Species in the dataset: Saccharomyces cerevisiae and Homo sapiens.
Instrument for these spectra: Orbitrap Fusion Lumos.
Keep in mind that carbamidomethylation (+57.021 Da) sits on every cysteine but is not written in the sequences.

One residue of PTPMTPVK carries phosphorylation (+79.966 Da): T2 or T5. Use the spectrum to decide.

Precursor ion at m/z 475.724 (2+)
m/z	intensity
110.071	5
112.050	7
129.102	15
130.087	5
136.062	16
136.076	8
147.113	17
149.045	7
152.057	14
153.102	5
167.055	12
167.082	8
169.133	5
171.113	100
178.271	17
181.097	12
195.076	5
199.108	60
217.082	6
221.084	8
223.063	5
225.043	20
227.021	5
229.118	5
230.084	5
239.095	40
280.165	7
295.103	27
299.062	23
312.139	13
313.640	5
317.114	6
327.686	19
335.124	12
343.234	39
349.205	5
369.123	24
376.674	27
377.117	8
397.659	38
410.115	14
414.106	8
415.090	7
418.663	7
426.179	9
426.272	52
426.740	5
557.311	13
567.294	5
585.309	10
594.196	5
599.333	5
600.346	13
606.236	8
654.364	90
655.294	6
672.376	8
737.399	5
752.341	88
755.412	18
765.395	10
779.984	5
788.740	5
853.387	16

T5 carries the modification: PTPMT[Phospho]PVK. T5 fits b2+ at 199.108, y6++ at 376.674 and y6+ at 752.341; the alternative, T2, fails to.

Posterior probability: 99%
Annotated peaks: 129.102 = y1-H2O+, 130.087 = y1-NH3+, 147.113 = y1+, 171.113 = a2+, 181.097 = b2-H2O+, 199.108 = b2+, 327.686 = y6-H3PO4++, 343.234 = y3+, 376.674 = y6++, 410.115 = int(PMT[Phospho]), 426.272 = y4-H3PO4+, 426.740 = precursor-H3PO4++, 557.311 = y5-H3PO4+, 606.236 = int(PMT[Phospho]PV), 654.364 = y6-H3PO4+, 655.294 = y5+, 752.341 = y6+, 755.412 = y7-H3PO4+, 853.387 = y7+